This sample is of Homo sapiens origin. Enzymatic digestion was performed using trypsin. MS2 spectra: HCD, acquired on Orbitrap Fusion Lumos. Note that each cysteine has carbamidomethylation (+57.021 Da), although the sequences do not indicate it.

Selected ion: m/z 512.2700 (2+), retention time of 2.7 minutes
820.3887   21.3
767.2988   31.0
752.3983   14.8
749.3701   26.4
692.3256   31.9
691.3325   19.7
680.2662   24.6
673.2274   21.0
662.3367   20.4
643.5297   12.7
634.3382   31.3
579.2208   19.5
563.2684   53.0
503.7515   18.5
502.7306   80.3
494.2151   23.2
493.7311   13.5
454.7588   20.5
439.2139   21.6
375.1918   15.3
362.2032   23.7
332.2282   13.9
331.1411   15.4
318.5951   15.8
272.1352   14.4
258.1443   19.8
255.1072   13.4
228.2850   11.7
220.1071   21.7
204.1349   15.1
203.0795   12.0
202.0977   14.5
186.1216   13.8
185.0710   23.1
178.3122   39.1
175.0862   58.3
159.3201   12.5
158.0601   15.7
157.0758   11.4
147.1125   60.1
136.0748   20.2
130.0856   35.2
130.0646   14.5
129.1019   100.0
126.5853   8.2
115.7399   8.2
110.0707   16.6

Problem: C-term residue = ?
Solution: The residue is lysine (K).

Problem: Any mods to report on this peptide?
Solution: No modification to report.

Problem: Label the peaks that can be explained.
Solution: 147.1125 y1, 362.2032 y3, 752.3983 y7, 454.7588 y8^2+, 272.1352 b2, 563.2684 b5, 662.3367 b6, 749.3701 b7, 375.1918 b7^2+, 439.2139 b8^2+, 129.1019 y1-18, 130.0856 y1-17, 258.1443 y2-17, 255.1072 b2-17, 634.3382 a6, 503.7515 parent-17^2+, 110.0707 immonium H

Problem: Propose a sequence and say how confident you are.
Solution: DRPGHVSQK
ID confidence: secure, 99%
Other contenders: none in contention